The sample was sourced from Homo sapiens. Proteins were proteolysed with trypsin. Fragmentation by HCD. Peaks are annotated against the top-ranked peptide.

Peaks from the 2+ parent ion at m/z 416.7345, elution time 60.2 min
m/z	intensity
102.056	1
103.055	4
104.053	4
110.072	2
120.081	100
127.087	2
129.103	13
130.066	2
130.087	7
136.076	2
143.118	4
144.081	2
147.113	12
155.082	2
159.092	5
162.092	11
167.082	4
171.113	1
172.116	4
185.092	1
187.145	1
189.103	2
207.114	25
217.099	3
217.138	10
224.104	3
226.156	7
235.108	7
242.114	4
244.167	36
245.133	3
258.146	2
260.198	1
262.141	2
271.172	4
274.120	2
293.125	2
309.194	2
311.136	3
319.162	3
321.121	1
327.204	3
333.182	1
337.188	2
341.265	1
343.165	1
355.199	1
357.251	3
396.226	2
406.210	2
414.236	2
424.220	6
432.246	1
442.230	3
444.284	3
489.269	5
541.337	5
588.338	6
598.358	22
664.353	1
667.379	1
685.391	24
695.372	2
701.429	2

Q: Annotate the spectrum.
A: 120.081 = imm F, 244.167 = y2, 207.114 = a2, 685.391 = y7, 598.358 = y6, 129.103 = y1-H2O, 147.113 = y1, 226.156 = y2-H2O, 235.108 = b2, 130.087 = y1-NH3, 541.337 = y5, 167.082 = int(PS-H2O), 242.114 = int(SGP), 271.172 = y5++, 217.099 = b2-H2O, 224.104 = int(SGP-H2O), 444.284 = y4, 357.251 = y3, 274.120 = b3-H2O, 127.087 = int(GP-CO), 155.082 = int(GP), 185.092 = int(PS), 667.379 = y7-H2O, 355.199 = int(GPSL)

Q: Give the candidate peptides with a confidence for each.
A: FSGPSLPK
Estimated confidence: confident

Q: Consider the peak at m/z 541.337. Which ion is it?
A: m/z 541.337 is y5: the last 5 residues (PSLPK), charge 1+.

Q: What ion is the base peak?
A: m/z 120.081 is assigned as imm F, that is, the immonium ion of phenylalanine.